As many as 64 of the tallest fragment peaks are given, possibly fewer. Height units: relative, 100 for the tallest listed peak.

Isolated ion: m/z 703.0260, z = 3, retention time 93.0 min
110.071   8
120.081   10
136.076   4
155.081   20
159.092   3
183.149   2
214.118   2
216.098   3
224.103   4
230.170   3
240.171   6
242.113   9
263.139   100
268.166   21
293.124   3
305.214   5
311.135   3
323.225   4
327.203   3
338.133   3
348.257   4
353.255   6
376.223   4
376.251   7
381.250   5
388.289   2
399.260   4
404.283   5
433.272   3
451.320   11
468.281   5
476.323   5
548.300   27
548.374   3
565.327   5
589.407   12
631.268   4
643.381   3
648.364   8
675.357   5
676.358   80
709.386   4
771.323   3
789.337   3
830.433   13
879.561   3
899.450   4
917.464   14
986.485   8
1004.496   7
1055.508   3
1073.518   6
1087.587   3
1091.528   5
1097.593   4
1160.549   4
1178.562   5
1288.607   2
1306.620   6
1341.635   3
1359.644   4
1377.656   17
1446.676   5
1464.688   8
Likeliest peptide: [TMTpro]-AGDQPGSSSSQASPGLLPF, very high, 99%
Mods: a TMTpro tag on the N-terminus
Calculated monoisotopic mass: 2106.0554 Da
Precursor error: +0.4 ppm
Specificity: one end was not made by the enzyme
What each peak is:
110.071   8 ?
120.081   10 immonium F
136.076   4 ?
155.081   20 internal-PG
159.092   3 ?
183.149   2 ?
214.118   2 ?
216.098   3 internal-SQ
224.103   4 internal-PGS-H2O
230.170   3 ?
240.171   6 ?
242.113   9 internal-PGS
263.139   100 y2
268.166   21 internal-PGL
293.124   3 ?
305.214   5 whole tag
311.135   3 ?
323.225   4 ?
327.203   3 ?
338.133   3 ?
348.257   4 a1
353.255   6 ?
376.223   4 y3
376.251   7 b1
381.250   5 internal-PGLL
388.289   2 ?
399.260   4 ?
404.283   5 ?
433.272   3 b2
451.320   11 ?
468.281   5 ?
476.323   5 ?
548.300   27 b3
548.374   3 ?
565.327   5 ?
589.407   12 ?
631.268   4 ?
643.381   3 y6
648.364   8 a4
675.357   5 ?
676.358   80 b4
709.386   4 ?
771.323   3 ?
789.337   3 ?
830.433   13 b6
879.561   3 ?
899.450   4 b7-H2O
917.464   14 b7
986.485   8 b8-H2O
1004.496   7 b8
1055.508   3 ?
1073.518   6 b9-H2O
1087.587   3 ?
1091.528   5 b9
1097.593   4 ?
1160.549   4 b10-H2O
1178.562   5 b10
1288.607   2 b11-H2O
1306.620   6 b11
1341.635   3 ?
1359.644   4 b12-H2O
1377.656   17 b12
1446.676   5 b13-H2O
1464.688   8 b13

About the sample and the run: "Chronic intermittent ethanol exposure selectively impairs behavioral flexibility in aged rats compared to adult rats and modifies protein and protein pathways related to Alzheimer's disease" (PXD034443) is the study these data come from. Organism(s): Rattus norvegicus. The sample: material: hippocampus; time: aged (70 weeks old at start); tmt mix: ethanol gavage and water gavage rats; fraction: 23. Peptides were produced with trypsin as the protease. Recorded on Q Exactive HF.